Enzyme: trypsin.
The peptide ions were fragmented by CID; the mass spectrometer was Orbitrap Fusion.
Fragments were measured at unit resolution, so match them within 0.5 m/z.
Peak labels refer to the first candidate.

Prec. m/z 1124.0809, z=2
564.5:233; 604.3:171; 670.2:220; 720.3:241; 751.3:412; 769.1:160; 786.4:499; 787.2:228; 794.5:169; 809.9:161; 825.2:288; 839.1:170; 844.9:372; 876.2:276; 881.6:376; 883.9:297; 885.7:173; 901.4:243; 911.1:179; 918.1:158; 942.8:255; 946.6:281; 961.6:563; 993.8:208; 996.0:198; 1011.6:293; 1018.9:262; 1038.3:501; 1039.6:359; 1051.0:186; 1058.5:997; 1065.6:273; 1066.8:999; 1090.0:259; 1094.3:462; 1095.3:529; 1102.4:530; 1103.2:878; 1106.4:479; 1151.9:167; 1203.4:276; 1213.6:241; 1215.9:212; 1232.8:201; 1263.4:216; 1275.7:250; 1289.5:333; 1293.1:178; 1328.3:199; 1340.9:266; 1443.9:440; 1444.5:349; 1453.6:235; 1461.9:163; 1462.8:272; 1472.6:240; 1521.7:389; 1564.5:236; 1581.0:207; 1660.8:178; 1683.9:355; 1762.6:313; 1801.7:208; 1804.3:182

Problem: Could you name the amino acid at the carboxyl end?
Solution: The residue is lysine (K).

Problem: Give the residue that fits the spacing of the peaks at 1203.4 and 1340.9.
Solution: The observed gap, 137.5, agrees with the residue mass of histidine (H), 137.1.

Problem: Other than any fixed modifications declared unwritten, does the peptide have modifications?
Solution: No reportable modification.

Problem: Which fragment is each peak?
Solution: y6 786.4, y7 +V 885.7, y11 1203.4, y12 +H 1340.9, y15 +LVM 1683.9, y16++ +H 911.1, y17++ +T 961.6, y18++ +D 1018.9, b12 1275.7, b14 +SV 1461.9, b17 +PQD 1801.7, y13-H2O 1453.6, y6 isotope 787.2

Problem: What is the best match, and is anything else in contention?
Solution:
* IPDTHLVMHGSSSVPQDWLK 99%

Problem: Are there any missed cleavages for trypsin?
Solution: Count: 0.